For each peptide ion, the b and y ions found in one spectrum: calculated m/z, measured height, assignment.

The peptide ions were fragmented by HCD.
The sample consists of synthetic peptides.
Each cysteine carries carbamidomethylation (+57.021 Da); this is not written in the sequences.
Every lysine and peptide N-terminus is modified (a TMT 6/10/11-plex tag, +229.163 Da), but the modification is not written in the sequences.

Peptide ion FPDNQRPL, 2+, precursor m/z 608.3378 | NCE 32
229.155 44 y2
377.239 98 b1
385.256 2 y3
420.222 4 y7^2+
494.264 100 b6^2+
513.314 3 y4
542.790 6 b7^2+
589.318 86 b3
627.357 86 y5
703.361 10 b4
742.384 3 y6
831.420 10 b5
839.437 85 y7

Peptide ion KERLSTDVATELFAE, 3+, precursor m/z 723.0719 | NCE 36
148.060 26 y1
219.098 25 y2
366.166 4 y3
436.790 1 b3^2+
644.885 38 b7^2+
694.419 13 b8^2+
729.938 22 b9^2+
780.461 16 b10^2+
844.983 100 b11^2+
901.525 25 b12^2+
975.059 3 b13^2+
1288.763 1 b7

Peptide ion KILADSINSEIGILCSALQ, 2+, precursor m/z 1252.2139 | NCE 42
147.076 40 y1
260.160 21 y2
587.428 100 b1
700.512 41 b2
700.929 40 b9^2+
765.451 64 b10^2+
813.596 34 b3
821.993 9 b11^2+
850.503 18 b12^2+
884.633 23 b4
999.660 63 b5
1086.692 31 b6
1199.776 12 b7
1313.819 10 b8
1529.894 6 b10

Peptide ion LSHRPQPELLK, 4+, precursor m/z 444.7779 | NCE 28
245.184 8 y2^2+
284.176 2 b3^2+
316.857 17 b6^3+
343.254 1 b1
349.208 3 b7^3+
362.227 7 b4^2+
376.276 100 y1
392.223 34 b8^3+
414.773 1 y5^2+
429.917 5 b9^3+
474.782 66 b6^2+
489.360 57 y2
523.309 1 b7^2+
587.830 89 b8^2+
602.444 18 y3
644.372 43 b9^2+

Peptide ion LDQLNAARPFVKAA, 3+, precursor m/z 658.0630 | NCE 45
161.092 7 y2
343.254 29 b1
458.281 100 b2
518.350 29 y3
556.325 4 b8^2+
580.361 7 y9^2+
586.340 69 b3
617.418 16 y4
693.925 7 y11^2+
699.424 30 b4
757.954 10 y12^2+
764.487 8 y5
813.467 33 b5
815.467 7 y13^2+
861.540 31 y6
884.504 16 b6
955.541 11 b7